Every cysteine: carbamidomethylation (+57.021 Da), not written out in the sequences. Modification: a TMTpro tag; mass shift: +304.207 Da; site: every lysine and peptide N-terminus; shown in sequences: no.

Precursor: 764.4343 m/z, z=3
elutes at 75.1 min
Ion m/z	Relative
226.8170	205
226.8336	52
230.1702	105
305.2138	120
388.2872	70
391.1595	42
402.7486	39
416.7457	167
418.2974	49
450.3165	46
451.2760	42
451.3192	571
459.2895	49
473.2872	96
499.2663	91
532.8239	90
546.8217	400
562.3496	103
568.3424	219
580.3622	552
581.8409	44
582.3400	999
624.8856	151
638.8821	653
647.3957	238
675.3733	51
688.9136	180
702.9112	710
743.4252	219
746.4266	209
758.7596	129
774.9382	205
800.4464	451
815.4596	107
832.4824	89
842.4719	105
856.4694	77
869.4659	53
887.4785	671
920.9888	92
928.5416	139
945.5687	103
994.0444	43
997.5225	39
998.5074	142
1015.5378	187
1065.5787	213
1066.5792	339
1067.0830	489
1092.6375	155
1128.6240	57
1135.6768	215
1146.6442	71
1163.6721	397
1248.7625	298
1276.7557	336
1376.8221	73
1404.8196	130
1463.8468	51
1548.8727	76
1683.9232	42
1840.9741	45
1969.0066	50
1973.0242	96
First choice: IREEIFALQSGYEK
Chance of being right: 0.99
Formula: C92[13C]14H169N21[15N]4O30 | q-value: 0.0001 | From protein: Uncharacterized protein (Bd2356, Q6MKN2) | Species: Bdellovibrio bacteriovorus | Observed mass: 2290.281 Da
Peak assignments: y1 451.32 | y2 580.36 | y3 743.43 | y4 800.45 | y5 887.48 | y6 1015.54 | y7 1128.62 | b1 418.30 | b4 832.48 | b4(2+) 416.75 | b5 945.57 | b5(2+) 473.29 | b6 1092.64 | b6(2+) 546.82 | b7 1163.67 | b7(2+) 582.34 | b8 1276.76 | b8(2+) 638.88 | b9 1404.82 | b9(2+) 702.91 | b10(2+) 746.43 | b11 1548.87 | b11(2+) 774.94 | b12(2+) 856.47 | b13 1840.97 | b13(2+) 920.99 | y2-18 562.35 | y5-18 869.47 | y6-18 997.52 | y6-17 998.51 | y6-18(2+) 499.27 | b4-17 815.46 | b5-17 928.54 | b7-17 1146.64 | a7 1135.68 | a8 1248.76 | a9 1376.82 | p-17(3+) 758.76 | cleaved tag 305.21

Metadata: Species sampled: Bdellovibrio bacteriovorus HD100. Sample conditions: strain: HD100 and K-12 MG1655; material: cell pellet; genotype: wild type; medium: Ca/HEPES buffer. The digestion used trypsin. Mass spectrometer used: Orbitrap Fusion Lumos.